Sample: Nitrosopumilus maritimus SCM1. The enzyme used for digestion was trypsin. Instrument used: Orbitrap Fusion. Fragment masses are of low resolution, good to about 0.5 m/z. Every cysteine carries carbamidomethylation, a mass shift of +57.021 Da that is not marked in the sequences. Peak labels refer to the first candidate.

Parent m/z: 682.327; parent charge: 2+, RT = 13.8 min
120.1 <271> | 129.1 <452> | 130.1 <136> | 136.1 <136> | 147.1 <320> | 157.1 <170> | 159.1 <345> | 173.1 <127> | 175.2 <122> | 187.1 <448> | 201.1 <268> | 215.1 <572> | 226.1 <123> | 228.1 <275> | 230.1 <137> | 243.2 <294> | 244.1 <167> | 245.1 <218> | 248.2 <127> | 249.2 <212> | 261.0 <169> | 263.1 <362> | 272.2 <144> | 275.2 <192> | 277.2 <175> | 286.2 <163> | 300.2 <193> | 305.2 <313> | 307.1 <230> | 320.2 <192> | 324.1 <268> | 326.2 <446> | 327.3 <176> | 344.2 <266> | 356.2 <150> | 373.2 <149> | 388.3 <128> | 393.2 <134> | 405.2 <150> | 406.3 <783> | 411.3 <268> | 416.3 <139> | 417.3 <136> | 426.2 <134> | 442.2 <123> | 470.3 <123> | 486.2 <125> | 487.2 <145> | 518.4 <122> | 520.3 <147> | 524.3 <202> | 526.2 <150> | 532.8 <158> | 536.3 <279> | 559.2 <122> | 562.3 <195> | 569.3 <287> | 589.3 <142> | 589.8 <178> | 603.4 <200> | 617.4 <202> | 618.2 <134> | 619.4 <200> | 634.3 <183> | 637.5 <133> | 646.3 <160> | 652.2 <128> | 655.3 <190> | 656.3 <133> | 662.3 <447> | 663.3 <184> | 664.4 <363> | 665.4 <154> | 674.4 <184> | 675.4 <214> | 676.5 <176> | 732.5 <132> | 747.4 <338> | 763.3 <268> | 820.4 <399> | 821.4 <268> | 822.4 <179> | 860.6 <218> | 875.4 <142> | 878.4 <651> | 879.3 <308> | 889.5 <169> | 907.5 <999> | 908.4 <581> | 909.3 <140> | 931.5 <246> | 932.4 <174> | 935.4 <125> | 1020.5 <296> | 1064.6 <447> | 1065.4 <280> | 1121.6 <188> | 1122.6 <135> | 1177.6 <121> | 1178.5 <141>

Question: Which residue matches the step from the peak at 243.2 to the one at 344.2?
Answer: A residue mass of 101.0, that of threonine (T), matches the observed gap of 101.0.

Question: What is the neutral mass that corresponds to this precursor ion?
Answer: M = (m/z − 1.00728) × 2 = 1362.639 Da.

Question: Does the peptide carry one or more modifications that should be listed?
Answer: None to report.

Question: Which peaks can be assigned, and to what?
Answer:
y1 +K: 147.1
y2 +C: 307.1
y5 +PEE: 662.3
y6 +T: 763.3
y7 +G: 820.4
y8 +S: 907.5
y9 +I: 1020.5
y10 +T: 1121.6
b2 +EL: 243.2
b3 +T: 344.2
y1-18: 129.1
y8-18: 889.5
b3-18: 326.2
b5-18: 526.2
a2: 215.1
y5 isotope: 663.3
y7 isotope: 821.4
y8 isotope: 908.4
y10 isotope: 1122.6

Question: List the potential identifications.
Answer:
* ELTISGTPEECK, probability 99%